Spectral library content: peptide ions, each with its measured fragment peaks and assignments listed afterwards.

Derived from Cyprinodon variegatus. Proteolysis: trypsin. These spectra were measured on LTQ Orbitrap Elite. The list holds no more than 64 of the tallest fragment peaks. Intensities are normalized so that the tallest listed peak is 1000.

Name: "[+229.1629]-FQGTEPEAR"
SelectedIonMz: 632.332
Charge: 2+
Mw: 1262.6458
m_z: [102.055, 112.087, 116.071, 158.093, 173.150, 175.119, 186.153, 199.108, 199.216, 227.103, 229.130, 230.171, 246.156, 251.248, 253.242, 255.249, 255.261, 257.255, 257.268, 261.269, 287.136, 298.140, 330.234, 349.244, 358.229, 375.312, 376.277, 377.239, 401.272, 429.090, 429.266, 444.303, 455.225, 472.252, 505.295, 542.349, 562.318, 587.298, 592.350, 601.298, 635.371, 645.358, 663.367, 671.393, 700.383, 721.393, 759.363, 764.415, 792.409, 834.481, 870.394, 887.416, 905.518, 1018.497, 1034.489, 1064.505, 1091.510, 1105.514, 1106.517, 1107.532, 1107.622, 1108.530, 1262.738, 1263.651]
int: [28, 28, 33, 91, 49, 280, 81, 53, 38, 115, 75, 569, 294, 748, 689, 1000, 465, 315, 242, 236, 29, 48, 54, 86, 115, 43, 78, 96, 27, 43, 73, 98, 161, 257, 62, 40, 75, 42, 62, 29, 61, 33, 91, 55, 28, 38, 82, 105, 205, 31, 26, 56, 48, 47, 76, 37, 57, 39, 40, 76, 103, 260, 202, 260]
ion: ["imm. E", "imm. R-NH3", null, "y1-NH3", null, "y1", null, null, null, null, "y2-NH3", "tag ion", "y2", null, null, null, null, null, null, null, "int QGT", "int PEA", null, "a1", null, null, null, "b1", null, null, null, null, "y4-NH3", "y4", "b2", null, "b3", null, null, "y5", "a4", "b4-H2O", "b4", null, null, null, "y7", "a5", "b5", null, "y8-NH3", "y8", null, "b7", null, null, null, null, null, null, null, null, null, "precursor"]
Chance of being right: 0.99

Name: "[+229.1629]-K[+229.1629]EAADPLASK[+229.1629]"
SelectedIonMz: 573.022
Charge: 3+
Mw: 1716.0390
m_z: [110.071, 133.043, 169.133, 173.149, 183.149, 186.153, 197.129, 207.124, 211.144, 213.087, 229.167, 230.170, 248.181, 251.248, 255.249, 255.261, 257.255, 257.268, 261.268, 280.220, 376.276, 416.235, 429.089, 433.261, 463.308, 477.323, 479.291, 485.256, 486.788, 491.826, 501.315, 534.345, 548.270, 561.353, 576.265, 578.361, 601.407, 624.392, 632.391, 647.428, 688.476, 703.426, 711.424, 716.470, 744.482, 759.513, 780.462, 782.379, 787.507, 810.377, 810.490, 817.446, 818.454, 830.550, 858.543, 901.583, 907.543, 955.563, 973.571, 1070.625, 1183.706, 1406.802, 1560.926, 1717.043]
int: [69, 33, 72, 37, 57, 33, 26, 31, 33, 21, 34, 399, 26, 618, 885, 565, 317, 316, 214, 25, 153, 123, 54, 45, 147, 39, 27, 23, 29, 23, 22, 262, 46, 27, 192, 39, 21, 37, 26, 93, 120, 32, 89, 197, 301, 107, 26, 200, 158, 30, 22, 53, 153, 95, 112, 156, 38, 31, 1000, 112, 71, 22, 120, 77]
ion: [null, null, null, null, null, null, null, null, null, null, null, "tag ion", null, null, null, null, null, null, null, null, "y1", null, null, null, "y2", null, null, null, null, null, null, "y3", null, null, null, null, null, null, null, "y4", "a2", null, null, "b2", "y5", "a3", null, null, "b3", null, null, null, null, "a4", "b4", null, null, "b5-H2O", "b5", "b6", "b7", null, null, "precursor"]
Chance of being right: 0.99

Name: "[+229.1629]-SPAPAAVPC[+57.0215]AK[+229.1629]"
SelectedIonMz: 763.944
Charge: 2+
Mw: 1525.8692
m_z: [141.102, 169.097, 173.149, 175.156, 186.153, 188.160, 230.096, 230.170, 238.119, 240.134, 251.248, 253.242, 255.248, 255.261, 257.255, 257.268, 258.091, 261.269, 266.150, 287.192, 289.208, 299.192, 311.172, 311.208, 317.202, 329.128, 337.187, 339.203, 351.312, 352.255, 376.275, 380.228, 384.245, 408.224, 414.255, 429.089, 447.313, 457.298, 475.234, 479.296, 485.292, 507.294, 547.269, 549.274, 607.344, 625.385, 653.382, 696.424, 704.396, 724.419, 793.735, 795.495, 803.462, 823.487, 874.500, 945.529, 1042.593, 1210.684, 1216.004, 1271.346, 1371.750, 1433.388, 1520.848, 1526.880]
int: [51, 105, 55, 18, 53, 28, 17, 606, 14, 263, 449, 408, 684, 289, 224, 257, 24, 185, 24, 28, 196, 17, 35, 55, 338, 36, 78, 81, 27, 41, 91, 34, 59, 122, 27, 80, 77, 181, 19, 20, 219, 20, 44, 55, 84, 60, 169, 98, 1000, 303, 17, 60, 70, 119, 51, 23, 79, 24, 16, 18, 56, 17, 16, 68]
ion: [null, null, null, null, null, null, null, "tag ion", null, "int APA", null, null, null, null, null, null, null, null, "int PAP", null, "a1", null, "int APAA", null, "b1", "int PC[+57.0215]A", "int PAPA", "int PAAV", null, null, "y1", null, null, "int PAPAA", "b2", null, "y2", "a3", null, null, "b3", "int PAPAAV", null, null, "y3", "a5", "b5", "a6", "y4", "b6", null, "a7", "y5", "b7", "y6", null, "y8", "y10", null, null, null, null, null, "precursor"]
Chance of being right: 0.99

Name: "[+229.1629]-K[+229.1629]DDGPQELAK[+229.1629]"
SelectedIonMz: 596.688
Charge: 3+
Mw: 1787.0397
m_z: [173.150, 186.153, 188.160, 230.170, 251.248, 253.242, 255.249, 255.261, 257.255, 257.268, 261.269, 280.221, 302.731, 309.245, 315.739, 330.269, 355.161, 376.276, 400.242, 408.745, 441.313, 447.313, 472.285, 494.796, 547.340, 560.397, 587.427, 660.351, 662.365, 671.427, 689.439, 702.455, 719.383, 719.481, 745.495, 779.944, 800.471, 815.965, 816.472, 817.475, 833.464, 863.616, 874.505, 971.570, 1045.538, 1071.620, 1073.533, 1099.608, 1200.648, 1228.649, 1341.741, 1404.761, 1412.780, 1460.783, 1473.793, 1475.782, 1477.823, 1478.802, 1613.890, 1615.901, 1632.940, 1771.028, 1787.046, 1788.049]
int: [35, 29, 20, 311, 789, 539, 1000, 535, 283, 301, 169, 35, 22, 19, 23, 26, 19, 162, 19, 43, 25, 233, 20, 30, 38, 127, 19, 56, 108, 24, 124, 143, 23, 41, 174, 20, 63, 48, 121, 729, 29, 22, 177, 229, 31, 244, 41, 248, 212, 359, 71, 20, 20, 41, 20, 25, 42, 68, 44, 71, 342, 135, 72, 305]
ion: [null, null, null, "tag ion", null, null, null, null, null, null, null, null, null, null, null, null, "int PQE", "y1", "b3-H2O++", null, null, "y2", null, null, null, "y3", "b1", null, "b8-H2O++", "y4-H2O", "y4", "b2", null, null, null, null, null, null, null, "b3", null, null, "b4", null, null, "a6", null, "b6", null, "b7", "b8", null, "b9", null, null, null, null, null, null, null, null, null, null, "precursor"]
Chance of being right: 0.99